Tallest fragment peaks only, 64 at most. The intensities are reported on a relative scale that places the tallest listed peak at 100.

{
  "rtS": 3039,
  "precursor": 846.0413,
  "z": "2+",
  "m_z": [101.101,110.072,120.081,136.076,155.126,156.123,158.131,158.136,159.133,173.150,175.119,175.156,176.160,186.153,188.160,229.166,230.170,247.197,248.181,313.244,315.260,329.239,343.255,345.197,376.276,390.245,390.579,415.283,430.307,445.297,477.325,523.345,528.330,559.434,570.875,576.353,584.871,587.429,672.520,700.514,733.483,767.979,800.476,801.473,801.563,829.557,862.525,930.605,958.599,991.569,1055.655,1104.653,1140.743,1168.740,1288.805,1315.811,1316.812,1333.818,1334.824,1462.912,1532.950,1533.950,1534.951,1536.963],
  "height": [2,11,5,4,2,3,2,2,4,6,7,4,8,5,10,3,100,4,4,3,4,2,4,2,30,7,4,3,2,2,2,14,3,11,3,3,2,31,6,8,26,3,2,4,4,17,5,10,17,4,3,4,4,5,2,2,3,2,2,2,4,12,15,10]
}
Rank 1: (+229.16)-K(+229.16)IEEPLFK(+229.16) - near certain, 99%
PTMs: a TMT 6/10/11-plex tag on the N-terminus, a TMT 6/10/11-plex tag on K1 and a TMT 6/10/11-plex tag on K8
Formula: C72[13C]12H138N13[15N]3O19
Calculated monoisotopic mass: 1690.0638 Da
Precursor mass error: +2.5 ppm
Share of listed intensity explained: 64%
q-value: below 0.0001
Taxon: Mus musculus
Order taken from the database: none
Fragment ions: {"376.276": "y1", "523.345": "y2", "733.483": "y4", "862.525": "y5", "991.569": "y6", "1104.653": "y7", "587.429": "b1", "700.514": "b2", "829.557": "b3", "958.599": "b4", "1055.655": "b5", "528.330": "b5(2+)", "1168.740": "b6", "584.871": "b6(2+)", "1315.811": "b7", "576.353": "b6-17(2+)", "559.434": "a1", "672.520": "a2", "801.563": "a3", "930.605": "a4", "1140.743": "a6", "120.081": "Imm-F", "230.170": "whole tag", "1316.812": "b7 iso1"}

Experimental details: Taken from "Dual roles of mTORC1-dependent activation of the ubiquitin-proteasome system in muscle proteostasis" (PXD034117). The sample derives from Mus musculus. Conditions of this sample: material: skeletal muscle. The protease here was trypsin. Acquisition was done on Q Exactive HF.